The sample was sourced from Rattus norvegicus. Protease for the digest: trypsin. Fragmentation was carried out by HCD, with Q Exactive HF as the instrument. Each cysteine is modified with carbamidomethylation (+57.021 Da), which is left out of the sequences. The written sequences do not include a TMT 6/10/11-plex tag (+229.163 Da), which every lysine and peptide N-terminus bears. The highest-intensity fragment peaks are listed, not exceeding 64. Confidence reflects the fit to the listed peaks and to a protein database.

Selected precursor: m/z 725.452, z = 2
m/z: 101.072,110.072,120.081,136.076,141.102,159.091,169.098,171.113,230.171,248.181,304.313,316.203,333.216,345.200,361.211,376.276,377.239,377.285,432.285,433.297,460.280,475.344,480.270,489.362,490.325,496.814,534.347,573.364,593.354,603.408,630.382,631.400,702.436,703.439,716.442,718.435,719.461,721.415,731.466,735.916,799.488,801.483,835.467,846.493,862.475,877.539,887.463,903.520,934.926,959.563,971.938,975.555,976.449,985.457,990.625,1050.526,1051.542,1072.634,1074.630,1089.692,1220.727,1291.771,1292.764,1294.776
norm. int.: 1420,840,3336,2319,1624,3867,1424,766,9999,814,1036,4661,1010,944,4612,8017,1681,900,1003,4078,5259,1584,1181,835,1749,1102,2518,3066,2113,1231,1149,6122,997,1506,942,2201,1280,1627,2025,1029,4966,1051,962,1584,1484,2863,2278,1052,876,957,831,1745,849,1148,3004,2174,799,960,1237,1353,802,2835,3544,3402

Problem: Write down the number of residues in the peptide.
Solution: The peptide has 9 residues.

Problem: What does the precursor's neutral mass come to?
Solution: Neutral mass = 2 × (m/z − 1.00728) = 1448.889 Da.

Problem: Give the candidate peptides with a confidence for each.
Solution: MVIGTMLVK (very strong)

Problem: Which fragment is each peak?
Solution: 230.171 is intact tag | 376.276 is y_1 | 460.280 is b_2 | 361.211 is b_1 | 573.364 is b_3 | 990.625 is y_7 | 877.539 is y_6 | 975.555 is b_7 | 475.344 is y_2 | 862.475 is b_6 | 1089.692 is y_8 | 1074.630 is b_8 | 630.382 is b_4 | 333.216 is a_1 | 432.285 is a_2 | 716.442 is parent-H2O^2